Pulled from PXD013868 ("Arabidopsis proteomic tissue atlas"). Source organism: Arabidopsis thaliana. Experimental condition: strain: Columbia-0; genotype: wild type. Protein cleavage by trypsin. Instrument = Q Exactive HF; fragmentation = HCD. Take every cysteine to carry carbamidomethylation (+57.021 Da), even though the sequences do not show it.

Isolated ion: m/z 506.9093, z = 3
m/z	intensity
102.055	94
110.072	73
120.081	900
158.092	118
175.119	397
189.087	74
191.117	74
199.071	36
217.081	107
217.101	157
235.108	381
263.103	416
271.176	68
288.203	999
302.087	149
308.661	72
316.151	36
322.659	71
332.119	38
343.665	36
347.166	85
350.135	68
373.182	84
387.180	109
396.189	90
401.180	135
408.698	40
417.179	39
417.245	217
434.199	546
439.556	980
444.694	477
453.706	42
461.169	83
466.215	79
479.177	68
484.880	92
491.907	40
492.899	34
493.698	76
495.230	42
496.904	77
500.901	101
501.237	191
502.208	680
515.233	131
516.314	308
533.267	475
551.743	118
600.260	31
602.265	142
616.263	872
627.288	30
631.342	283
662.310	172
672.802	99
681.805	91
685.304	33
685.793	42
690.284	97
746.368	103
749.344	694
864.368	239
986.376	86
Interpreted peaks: 175.12 y1 +R | 288.20 y2 +L | 417.25 y3 +E | 516.31 y4 +V | 631.34 y5 +D | 746.37 y6 +D | 439.56 y10^3+ | 322.66 b5^2+ | 387.18 b6^2+ +E | 444.69 b7^2+ +D | 502.21 b8^2+ +D | 551.74 b9^2+ +V | 616.26 b10^2+ +E | 672.80 b11^2+ +L | 158.09 y1-NH3 | 271.18 y2-NH3 | 627.29 b5-NH3 | 986.38 b8-NH3 | 493.70 b8-NH3^2+ | 500.90 parent-H2O^3+ | 501.24 parent-NH3^3+ | 102.06 immonium E
Leading candidate: SDRREEDDVELR (99%)
Mods: none
Molecular formula: C59H99N21O26
Calculated mass: 1517.7070 Da
Error: -0.6 ppm
Share of listed intensity explained: 51%
Bonds covered: 8 of 11
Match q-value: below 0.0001
Source protein: ABC transporter G family member 34 (ABCG34, Q7PC87)
Taxon: Arabidopsis thaliana
Residues the ladder does not order: S1-D2, R3-E5
Another precursor seems to contribute: FDSEVSGDR [z=2] - 263.10 b2 | 347.17 y3 | 350.14 b3 | 434.20 y4 | 479.18 b4 | 533.27 y5 | 662.31 y6 | 749.34 y7 | 864.37 y8